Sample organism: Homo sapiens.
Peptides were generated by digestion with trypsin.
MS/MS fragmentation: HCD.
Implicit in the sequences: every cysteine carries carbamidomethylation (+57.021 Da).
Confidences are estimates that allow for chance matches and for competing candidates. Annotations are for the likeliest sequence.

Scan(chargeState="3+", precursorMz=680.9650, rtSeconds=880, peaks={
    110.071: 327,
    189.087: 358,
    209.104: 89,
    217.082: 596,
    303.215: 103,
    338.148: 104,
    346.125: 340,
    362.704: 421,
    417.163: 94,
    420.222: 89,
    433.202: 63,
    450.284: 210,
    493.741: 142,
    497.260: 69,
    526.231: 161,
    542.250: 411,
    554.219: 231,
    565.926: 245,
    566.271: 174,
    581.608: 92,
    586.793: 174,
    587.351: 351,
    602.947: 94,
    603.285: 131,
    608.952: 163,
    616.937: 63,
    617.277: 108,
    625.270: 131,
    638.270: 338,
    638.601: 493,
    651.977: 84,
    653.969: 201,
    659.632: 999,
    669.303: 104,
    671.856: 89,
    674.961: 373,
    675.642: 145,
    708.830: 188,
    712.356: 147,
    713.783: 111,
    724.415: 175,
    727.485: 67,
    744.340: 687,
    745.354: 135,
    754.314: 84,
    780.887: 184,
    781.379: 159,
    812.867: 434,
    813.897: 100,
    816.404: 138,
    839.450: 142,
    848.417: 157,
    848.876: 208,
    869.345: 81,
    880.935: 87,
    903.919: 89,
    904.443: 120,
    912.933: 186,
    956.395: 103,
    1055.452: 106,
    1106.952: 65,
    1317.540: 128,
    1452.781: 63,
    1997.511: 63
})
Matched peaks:
| m/z | ion |
|---|---|
| 110.071 | H immonium |
| 189.087 | a2 |
| 209.104 | int. AH |
| 217.082 | b2 |
| 303.215 | y2 |
| 338.148 | int. EAH |
| 346.125 | b3 |
| 362.704 | y5^2 |
| 417.163 | b4 |
| 420.222 | y6^2 |
| 450.284 | y3 |
| 493.741 | y7^2 |
| 526.231 | a5 |
| 554.219 | b5 |
| 565.926 | y14^3 |
| 586.793 | y9^2 |
| 587.351 | y4 |
| 625.270 | b6 |
| 659.632 | p-64^3 |
| 674.961 | p-18^3 |
| 708.830 | y11^2 |
| 744.340 | y12^2 |
| 754.314 | b7 |
| 812.867 | y13^2 |
| 903.919 | y15-18^2 |
Best match: SEEAHAEDSVM(ox)DHHFRK (confident)
Calculated mass: 2039.8756 Da; Cleavages seen: 13 of 16; Taxon: Homo sapiens; Observed mass: 2039.873 Da; Order not shown by the fragments: S1-E2, S9-V10, R16-K17